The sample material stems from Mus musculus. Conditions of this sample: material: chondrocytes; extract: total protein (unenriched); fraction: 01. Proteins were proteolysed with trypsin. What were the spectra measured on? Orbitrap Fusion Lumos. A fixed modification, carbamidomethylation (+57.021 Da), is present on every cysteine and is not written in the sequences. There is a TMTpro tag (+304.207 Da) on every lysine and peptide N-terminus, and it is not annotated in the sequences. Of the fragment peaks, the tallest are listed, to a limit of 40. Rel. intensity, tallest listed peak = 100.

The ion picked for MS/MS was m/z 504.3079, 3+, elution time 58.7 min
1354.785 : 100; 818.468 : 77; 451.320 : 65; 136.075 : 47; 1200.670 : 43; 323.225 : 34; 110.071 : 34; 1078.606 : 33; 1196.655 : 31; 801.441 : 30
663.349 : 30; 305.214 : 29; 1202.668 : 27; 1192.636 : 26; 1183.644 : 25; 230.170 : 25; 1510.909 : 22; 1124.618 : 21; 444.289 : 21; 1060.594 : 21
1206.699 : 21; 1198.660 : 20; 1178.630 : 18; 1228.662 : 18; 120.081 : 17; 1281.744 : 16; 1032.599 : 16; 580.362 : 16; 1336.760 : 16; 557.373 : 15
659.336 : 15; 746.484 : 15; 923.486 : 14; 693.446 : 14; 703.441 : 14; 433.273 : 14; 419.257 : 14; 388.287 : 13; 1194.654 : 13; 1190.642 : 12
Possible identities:
1. RIEDLEK - firm
Chemical formula: C54[13C]14H117N13[15N]4O20; Calculated mass: 1509.9012 Da; Mass error: +0.5 ppm; Protein: PRKC apoptosis WT1 regulator protein (Pawr, Q925B0); Precursor neutral mass: 1509.902 Da
Fragment ions: 451.320 -> y1, 580.362 -> y2, 693.446 -> y3, 703.441 -> b3, 818.468 -> b4, 1060.594 -> b6, 557.373 -> b2-NH3, 801.441 -> b4-NH3, 1032.599 -> a6, 1510.909 -> precursor, 305.214 -> whole tag